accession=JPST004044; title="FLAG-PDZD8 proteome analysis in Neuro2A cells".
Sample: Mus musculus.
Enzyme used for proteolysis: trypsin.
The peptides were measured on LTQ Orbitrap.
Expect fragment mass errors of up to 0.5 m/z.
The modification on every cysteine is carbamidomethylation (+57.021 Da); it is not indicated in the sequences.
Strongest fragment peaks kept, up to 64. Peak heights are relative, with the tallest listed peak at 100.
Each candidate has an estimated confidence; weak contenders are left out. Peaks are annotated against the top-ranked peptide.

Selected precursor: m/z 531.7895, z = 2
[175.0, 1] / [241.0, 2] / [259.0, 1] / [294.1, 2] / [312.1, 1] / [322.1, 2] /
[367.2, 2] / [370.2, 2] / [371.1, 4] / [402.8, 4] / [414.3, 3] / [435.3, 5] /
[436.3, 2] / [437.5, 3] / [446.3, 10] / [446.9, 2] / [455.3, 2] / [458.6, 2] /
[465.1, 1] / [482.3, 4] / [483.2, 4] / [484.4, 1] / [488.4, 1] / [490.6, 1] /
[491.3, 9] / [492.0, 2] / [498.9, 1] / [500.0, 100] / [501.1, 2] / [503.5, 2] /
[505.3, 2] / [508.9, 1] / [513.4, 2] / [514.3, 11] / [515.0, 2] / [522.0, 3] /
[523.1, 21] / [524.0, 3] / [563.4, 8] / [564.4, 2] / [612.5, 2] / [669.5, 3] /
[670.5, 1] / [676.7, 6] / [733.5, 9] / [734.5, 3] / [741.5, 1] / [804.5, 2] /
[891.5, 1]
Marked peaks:
435.3: y3
563.4: y4
733.5: y6
804.5: y7
402.8: y7^2
446.3: y8^2
482.3: b6-H2O
523.1: precursor-H2O^2
436.3: y3 isotope
564.4: y4 isotope
734.5: y6 isotope
Possible sequences:
  GNSAGIKLM[Oxidation]R | 0.99
PTMs: oxidation on M9
Calculated monoisotopic mass: 1061.5652 Da
Intensity explained: 26%
Backbone bonds with an ion: 5 of 9
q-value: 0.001
Species: Mus musculus